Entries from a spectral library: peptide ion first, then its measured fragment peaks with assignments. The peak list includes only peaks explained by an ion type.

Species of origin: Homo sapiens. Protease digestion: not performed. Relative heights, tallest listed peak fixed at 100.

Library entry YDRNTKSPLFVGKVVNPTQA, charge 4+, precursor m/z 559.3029
> (200.103, 32) [y2-H2O]
> (201.087, 34) [y2-NH3]
> (218.114, 22) [y2]
> (778.379, 22) [b6]
> (847.402, 13) [b7-H2O]
> (852.969, 19) [b15++]
> (865.418, 36) [b7]
> (1047.559, 15) [a9]
> (1075.554, 51) [b9]
> (1194.623, 14) [a10]
> (1204.607, 14) [b10-H2O]
> (1222.622, 62) [b10]
> (1293.696, 14) [a11]
> (1321.701, 49) [b11]
> (1378.704, 14) [b12]
> (1506.820, 17) [b13]
> (1587.846, 9) [b14-H2O]
> (1605.862, 45) [b14]
> (1676.945, 25) [a15]
> (1704.935, 31) [b15]
> (1801.961, 100) [b16-NH3]
> (1818.984, 75) [b16]
> (1916.028, 16) [b17]
> (1999.078, 11) [b18-H2O]
Reliability: 99%

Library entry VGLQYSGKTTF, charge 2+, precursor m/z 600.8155
> (120.079, 28) [imm(F)]
> (129.102, 44) [a2]
> (143.118, 15) [int. GL-CO]
> (157.097, 16) [b2]
> (166.086, 27) [y1]
> (171.113, 20) [int. GL]
> (186.124, 24) [int. GK]
> (203.102, 9) [int. TT]
> (242.150, 26) [int. LQ]
> (267.134, 13) [y2]
> (270.181, 27) [b3]
> (273.156, 13) [int. SGK]
> (299.172, 18) [int. GLQ]
> (374.203, 11) [int. SGKT]
> (398.240, 14) [b4]
> (436.218, 17) [int. YSGK]
> (496.277, 9) [y4]
> (553.299, 36) [y5]
> (640.332, 49) [y6]
> (803.395, 100) [y7]
> (913.444, 64) [y8-H2O]
> (914.426, 45) [y8-NH3]
> (931.457, 18) [y8]
> (934.501, 11) [b9]
> (1044.547, 7) [y9]
> (1101.559, 38) [y10]
Reliability: 99%